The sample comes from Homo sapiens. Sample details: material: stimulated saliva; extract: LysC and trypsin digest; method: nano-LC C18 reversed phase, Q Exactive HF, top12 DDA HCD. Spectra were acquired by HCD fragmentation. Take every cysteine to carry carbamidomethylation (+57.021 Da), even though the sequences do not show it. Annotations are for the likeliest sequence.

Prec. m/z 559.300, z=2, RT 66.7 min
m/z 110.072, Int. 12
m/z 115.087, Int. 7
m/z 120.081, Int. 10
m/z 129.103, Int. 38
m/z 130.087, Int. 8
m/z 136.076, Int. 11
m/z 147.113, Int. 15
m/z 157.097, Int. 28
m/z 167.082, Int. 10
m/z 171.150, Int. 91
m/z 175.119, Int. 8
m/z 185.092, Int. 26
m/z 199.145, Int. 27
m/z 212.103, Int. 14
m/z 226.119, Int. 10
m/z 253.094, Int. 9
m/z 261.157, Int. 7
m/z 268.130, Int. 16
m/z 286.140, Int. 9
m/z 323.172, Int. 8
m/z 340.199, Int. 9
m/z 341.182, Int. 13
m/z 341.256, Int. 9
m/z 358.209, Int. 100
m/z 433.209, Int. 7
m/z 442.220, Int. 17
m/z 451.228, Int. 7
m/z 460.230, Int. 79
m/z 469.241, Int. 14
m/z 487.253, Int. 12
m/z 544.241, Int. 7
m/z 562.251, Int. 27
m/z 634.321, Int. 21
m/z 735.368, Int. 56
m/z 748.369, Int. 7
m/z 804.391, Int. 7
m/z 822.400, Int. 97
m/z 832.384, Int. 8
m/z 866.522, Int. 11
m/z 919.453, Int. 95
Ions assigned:
147.113  y(1) +K
261.157  y(2) +N
358.209  y(3) +P
487.253  y(4) +E
634.321  y(5) +F
735.368  y(6) +T
822.400  y(7) +S
919.453  y(8) +P
460.230  y(8)^2+
199.145  b(2) +VV
129.103  y(1)-H2O
130.087  y(1)-NH3
340.199  y(3)-H2O
341.182  y(3)-NH3
469.241  y(4)-H2O
804.391  y(7)-H2O
451.228  y(8)-H2O^2+
171.150  a(2)
157.097  int(PS-CO)
167.082  int(PS-H2O)
185.092  int(PS)
212.103  int(PN)
268.130  int(PST-H2O)
286.140  int(PST)
433.209  int(PSTF)
562.251  int(PSTFE)
120.081  imm F
First choice: VVPSTFEPNK, probability 0.99
Formula: C51H80N12O16; Monoisotopic mass: 1116.5815 Da; Explained intensity: 87%; Bond coverage: 8 of 9; Protein match: Calpain-1 catalytic subunit (CAPN1, P07384); Position in protein: 496-505; Organism: Homo sapiens